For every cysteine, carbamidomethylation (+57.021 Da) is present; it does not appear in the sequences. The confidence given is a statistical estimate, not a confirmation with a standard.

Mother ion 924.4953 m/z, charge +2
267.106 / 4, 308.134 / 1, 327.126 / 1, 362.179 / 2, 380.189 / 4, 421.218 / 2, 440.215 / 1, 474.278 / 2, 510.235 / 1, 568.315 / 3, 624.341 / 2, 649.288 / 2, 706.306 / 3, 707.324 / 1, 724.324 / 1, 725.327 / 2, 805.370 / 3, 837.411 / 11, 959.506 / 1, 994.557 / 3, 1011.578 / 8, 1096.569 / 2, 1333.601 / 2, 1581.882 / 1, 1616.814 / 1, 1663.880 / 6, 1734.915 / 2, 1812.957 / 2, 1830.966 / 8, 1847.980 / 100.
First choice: HEIEGTGLPQAQLLWR 90%
Theoretical neutral mass: 1846.9690 Da | Share of listed intensity explained: 77% | Bonds covered: 5 of 15 | Source protein: Protein Niban 2 (NIBAN2, Q96TA1) | Protein positions: 46-61 | Protein's organism: Homo sapiens | Neutral mass: 1846.976 Da | Order not fixed by the main ion series: H1-E2, E4-G7, P9-L13, L14-R16
Ion assignments: b2 (267.106), b3-H2O (362.179), b3 (380.189), y3 (474.278), b6-H2O (649.288), b7-H2O (706.306), b7 (724.324), b8 (837.411), y8-NH3 (994.557), y8 (1011.578), y14 (1581.882), p (1847.980)

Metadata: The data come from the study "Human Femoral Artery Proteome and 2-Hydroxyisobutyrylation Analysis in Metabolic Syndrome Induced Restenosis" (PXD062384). Sample from Homo sapiens. Protein digestion was performed with trypsin. Spectra were acquired on timsTOF Pro. The software merged each recognised isotope cluster into one peak at charge 1.